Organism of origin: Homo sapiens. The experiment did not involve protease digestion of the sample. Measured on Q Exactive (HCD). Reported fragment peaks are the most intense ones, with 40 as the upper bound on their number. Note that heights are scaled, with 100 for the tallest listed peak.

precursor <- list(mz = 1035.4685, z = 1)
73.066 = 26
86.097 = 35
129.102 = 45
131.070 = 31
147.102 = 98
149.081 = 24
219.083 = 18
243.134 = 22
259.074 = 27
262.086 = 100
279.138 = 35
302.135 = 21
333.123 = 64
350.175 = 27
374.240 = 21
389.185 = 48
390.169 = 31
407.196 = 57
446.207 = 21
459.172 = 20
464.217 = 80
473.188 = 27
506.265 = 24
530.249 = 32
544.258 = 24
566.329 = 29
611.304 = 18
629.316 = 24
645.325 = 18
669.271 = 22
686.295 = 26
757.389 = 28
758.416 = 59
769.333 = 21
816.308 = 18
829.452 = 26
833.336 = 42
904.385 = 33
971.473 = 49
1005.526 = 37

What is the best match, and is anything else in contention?
IEDDVNM[Oxidation]AI (confidence 0.99)

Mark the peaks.
imm L/I	86.097
b2	243.134
internal NM[Oxidation]A	333.123
y3	350.175
y4-H2O	446.207
internal EDDV	459.172
y4	464.217
b4	473.188
b6-NH3	669.271
b6	686.295
b7-CH4SO	769.333
b7-NH3	816.308
b7	833.336
precursor-CH4SO	971.473